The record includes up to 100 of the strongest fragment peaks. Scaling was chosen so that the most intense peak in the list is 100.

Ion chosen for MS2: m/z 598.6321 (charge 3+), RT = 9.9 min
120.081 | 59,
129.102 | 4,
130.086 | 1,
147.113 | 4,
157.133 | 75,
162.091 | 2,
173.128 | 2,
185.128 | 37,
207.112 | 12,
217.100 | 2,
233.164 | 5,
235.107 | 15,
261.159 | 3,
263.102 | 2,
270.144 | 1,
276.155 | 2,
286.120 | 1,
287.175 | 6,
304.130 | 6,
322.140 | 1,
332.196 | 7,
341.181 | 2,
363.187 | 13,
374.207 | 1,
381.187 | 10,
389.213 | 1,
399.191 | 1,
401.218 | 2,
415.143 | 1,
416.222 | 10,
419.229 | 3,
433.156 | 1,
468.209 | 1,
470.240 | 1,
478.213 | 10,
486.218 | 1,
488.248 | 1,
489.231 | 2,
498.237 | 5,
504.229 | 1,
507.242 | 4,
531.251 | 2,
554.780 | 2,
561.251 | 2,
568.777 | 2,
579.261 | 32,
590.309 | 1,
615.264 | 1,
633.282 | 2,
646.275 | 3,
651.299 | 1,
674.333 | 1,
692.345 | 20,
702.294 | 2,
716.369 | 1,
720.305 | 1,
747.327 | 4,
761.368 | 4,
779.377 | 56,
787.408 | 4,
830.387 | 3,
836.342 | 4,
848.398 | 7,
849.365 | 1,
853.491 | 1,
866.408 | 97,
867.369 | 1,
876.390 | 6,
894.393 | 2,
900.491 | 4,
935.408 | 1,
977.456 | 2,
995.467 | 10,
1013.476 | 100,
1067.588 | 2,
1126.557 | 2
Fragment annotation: 416.222: y4, 531.251: y5 +D, 646.275: y6 +D, 747.327: y7 +T, 894.393: y8 +F, 716.369: b7, 787.408: b8 +A, 900.491: b9 +L, 876.390: y8-H2O, 120.081: imm(F)
Proposed peptide: KPAQSGFALFTDDPSGR, probability 90%
Chemical formula: C79H120N22O26; Bond coverage: 7 of 16; Stretches of unproven order: K1-F7, P14-R17

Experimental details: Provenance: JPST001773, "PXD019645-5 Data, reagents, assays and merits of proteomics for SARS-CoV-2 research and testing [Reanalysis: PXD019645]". Cell lysate digested and fractionated offline (about 48 fractions); fractions analysed by LC-MS/MS on an Orbitrap Fusion Lumos, processed with MaxQuant. Peptides were produced with trypsin as the protease. Instrument | Orbitrap Fusion Lumos.